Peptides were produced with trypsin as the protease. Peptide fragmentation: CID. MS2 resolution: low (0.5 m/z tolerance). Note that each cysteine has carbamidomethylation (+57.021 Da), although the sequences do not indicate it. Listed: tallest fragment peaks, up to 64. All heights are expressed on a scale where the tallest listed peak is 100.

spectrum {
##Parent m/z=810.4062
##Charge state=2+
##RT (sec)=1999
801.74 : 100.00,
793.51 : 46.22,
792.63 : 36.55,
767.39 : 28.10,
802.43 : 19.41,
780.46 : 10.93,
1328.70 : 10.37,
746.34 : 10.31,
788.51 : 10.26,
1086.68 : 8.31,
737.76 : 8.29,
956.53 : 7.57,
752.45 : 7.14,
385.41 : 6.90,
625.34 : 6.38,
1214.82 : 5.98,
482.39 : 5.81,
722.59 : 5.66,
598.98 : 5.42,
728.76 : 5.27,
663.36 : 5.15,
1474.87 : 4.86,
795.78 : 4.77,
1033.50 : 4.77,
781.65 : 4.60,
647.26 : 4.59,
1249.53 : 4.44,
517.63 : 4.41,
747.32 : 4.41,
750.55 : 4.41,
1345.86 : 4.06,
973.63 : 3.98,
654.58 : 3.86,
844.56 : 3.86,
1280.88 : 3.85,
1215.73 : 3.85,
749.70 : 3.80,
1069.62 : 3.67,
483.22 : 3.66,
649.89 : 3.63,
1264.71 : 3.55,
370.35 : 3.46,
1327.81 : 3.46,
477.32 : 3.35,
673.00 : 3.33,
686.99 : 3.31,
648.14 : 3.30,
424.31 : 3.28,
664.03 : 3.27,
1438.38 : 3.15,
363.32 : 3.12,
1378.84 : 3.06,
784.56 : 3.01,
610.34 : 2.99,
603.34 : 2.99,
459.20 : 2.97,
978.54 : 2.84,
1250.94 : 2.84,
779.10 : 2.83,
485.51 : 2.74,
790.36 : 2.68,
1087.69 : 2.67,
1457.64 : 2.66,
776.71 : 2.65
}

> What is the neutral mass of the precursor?
1618.798 Da, obtained as 2 × (m/z − 1.00728).

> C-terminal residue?
K, that is, lysine.

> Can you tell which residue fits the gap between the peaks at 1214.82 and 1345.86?
Subtraction gives 131.04, which matches the residue mass of methionine (M) (131.04).

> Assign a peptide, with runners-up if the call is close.
QIESERTELQMQK - near certain, 99%

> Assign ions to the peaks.
647.26 [y5], 1033.50 [y8], 1378.84 [y11], 746.34 [y12++], 844.56 [b7], 973.63 [b8], 1086.68 [b9], 1214.82 [b10], 1345.86 [b11], 1474.87 [y12-NH3], 956.53 [b8-NH3], 1069.62 [b9-NH3], 1327.81 [b11-H2O], 1328.70 [b11-NH3], 737.76 [y12-H2O++ or b12++], 801.74 [p-H2O++], 1087.69 [b9 isotope], 1215.73 [b10 isotope]

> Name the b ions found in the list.
b7, b8, b9, b10 and b11.

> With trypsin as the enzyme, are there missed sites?
1 skipped, after R6.